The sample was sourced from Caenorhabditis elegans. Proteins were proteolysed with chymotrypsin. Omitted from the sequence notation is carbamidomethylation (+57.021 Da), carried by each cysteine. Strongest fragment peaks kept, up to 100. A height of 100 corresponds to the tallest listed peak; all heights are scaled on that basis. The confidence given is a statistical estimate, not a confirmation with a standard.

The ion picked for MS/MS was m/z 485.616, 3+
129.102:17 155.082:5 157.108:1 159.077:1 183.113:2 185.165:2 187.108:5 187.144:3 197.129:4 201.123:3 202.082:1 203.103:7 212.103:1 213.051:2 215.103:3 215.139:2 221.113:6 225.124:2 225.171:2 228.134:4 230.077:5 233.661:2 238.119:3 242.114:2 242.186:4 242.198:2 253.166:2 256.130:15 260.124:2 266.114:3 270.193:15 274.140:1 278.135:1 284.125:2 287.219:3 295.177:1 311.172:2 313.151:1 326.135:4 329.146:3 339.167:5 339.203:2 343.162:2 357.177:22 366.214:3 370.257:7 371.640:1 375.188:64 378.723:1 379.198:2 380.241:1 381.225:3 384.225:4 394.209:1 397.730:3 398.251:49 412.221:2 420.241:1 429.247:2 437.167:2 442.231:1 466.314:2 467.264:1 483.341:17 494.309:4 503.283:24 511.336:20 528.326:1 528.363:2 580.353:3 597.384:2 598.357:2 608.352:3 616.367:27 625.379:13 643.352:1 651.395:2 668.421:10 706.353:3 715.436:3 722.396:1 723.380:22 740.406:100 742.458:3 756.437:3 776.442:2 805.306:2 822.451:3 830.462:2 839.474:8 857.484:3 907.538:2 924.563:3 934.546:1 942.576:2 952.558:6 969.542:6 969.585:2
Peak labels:
m/z 155.082: internal-PG
m/z 159.077: internal-GT
m/z 187.108: internal-DV-28
m/z 202.082: internal-ND-28
m/z 203.103: y2-18
m/z 215.103: internal-DV
m/z 221.113: y2
m/z 228.134: internal-LN
m/z 230.077: internal-ND
m/z 238.119: internal-PGT-18
m/z 242.186: internal-IK
m/z 242.198: a2
m/z 253.166: b2-17
m/z 256.130: internal-PGT
m/z 260.124: y3-18
m/z 270.193: b2
m/z 278.135: y3
m/z 329.146: internal-NDV
m/z 343.162: internal-LND
m/z 357.177: y4-18
m/z 370.257: a3
m/z 375.188: y4
m/z 380.241: b3-18
m/z 381.225: b3-17
m/z 384.225: internal-KPGT
m/z 398.251: b3
m/z 420.241: b7(2+)
m/z 442.231: internal-LNDV
m/z 483.341: a4
m/z 494.309: b4-17
m/z 503.283: y5
m/z 511.336: b4
m/z 580.353: b10-18(2+)
m/z 597.384: a5
m/z 598.357: y6-18
m/z 608.352: b5-17
m/z 616.367: y6
m/z 625.379: b5
m/z 715.436: y7
m/z 722.396: b6-18
m/z 723.380: b6-17
m/z 740.406: b6
m/z 822.451: b7-17
m/z 830.462: y8
m/z 839.474: b7
m/z 924.563: a8
m/z 934.546: b8-18
m/z 952.558: b8
Best hit: RLQLNDVIKPGTT (near certain)
Modified residues: none | Bond coverage: 10 of 12 | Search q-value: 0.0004 | Source protein: DnaJ homolog subfamily B member 13 (dnj-13, Q20774) | Organism: Caenorhabditis elegans | Residues whose order the peaks leave open: R1-L2